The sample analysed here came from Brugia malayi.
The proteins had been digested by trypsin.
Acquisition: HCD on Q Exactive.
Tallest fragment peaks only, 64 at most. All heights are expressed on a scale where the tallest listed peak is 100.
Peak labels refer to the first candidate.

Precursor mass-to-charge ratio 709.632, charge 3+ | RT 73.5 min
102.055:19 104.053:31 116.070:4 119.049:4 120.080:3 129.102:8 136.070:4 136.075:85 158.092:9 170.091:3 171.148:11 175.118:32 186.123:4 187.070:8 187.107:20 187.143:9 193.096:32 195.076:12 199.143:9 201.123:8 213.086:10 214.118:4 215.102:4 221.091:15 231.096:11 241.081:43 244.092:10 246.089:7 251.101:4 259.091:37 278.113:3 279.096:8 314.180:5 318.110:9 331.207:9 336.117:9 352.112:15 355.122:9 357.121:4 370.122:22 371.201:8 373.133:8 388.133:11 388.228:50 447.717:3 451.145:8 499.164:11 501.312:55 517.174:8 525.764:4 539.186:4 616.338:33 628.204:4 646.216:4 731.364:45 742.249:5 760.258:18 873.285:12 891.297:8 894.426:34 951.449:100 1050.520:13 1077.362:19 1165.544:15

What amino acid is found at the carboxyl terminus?
Arginine, R.

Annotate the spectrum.
- 175.118: y1 +R
- 331.207: y3 +GV
- 388.228: y4 +G
- 501.312: y5 +I
- 616.338: y6 +D
- 731.364: y7 +D
- 894.426: y8 +Y
- 447.717: y8²⁺
- 951.449: y9 +G
- 1050.520: y10 +V
- 525.764: y10²⁺
- 1165.544: y11 +D
- 259.091: b2 +EE
- 388.133: b3 +E
- 517.174: b4 +E
- 646.216: b5 +E
- 760.258: b6 +N
- 891.297: b7 +M
- 1077.362: b9 +AD
- 158.092: y1-NH3
- 314.180: y3-NH3
- 371.201: y4-NH3
- 241.081: b2-H2O
- 370.122: b3-H2O
- 499.164: b4-H2O
- 628.204: b5-H2O
- 742.249: b6-H2O
- 873.285: b7-H2O
- 102.055: a1
- 231.096: a2
- 187.070: AD internal
- 187.107: DV-CO internal
- 193.096: GY-CO internal
- 214.118: GGV internal
- 215.102: DV internal
- 221.091: GY internal
- 244.092: EN internal
- 246.089: NM internal
- 251.101: YD-CO internal
- 279.096: YD internal
- 318.110: MAD internal
- 336.117: GYD internal
- 355.122: EEN-H2O internal
- 373.133: EEN internal
- 451.145: GYDD internal
- 104.053: immonium M
- 136.075: immonium Y

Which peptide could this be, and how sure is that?
1) EEEEENMADVGYDDIGGVR | confident, 99%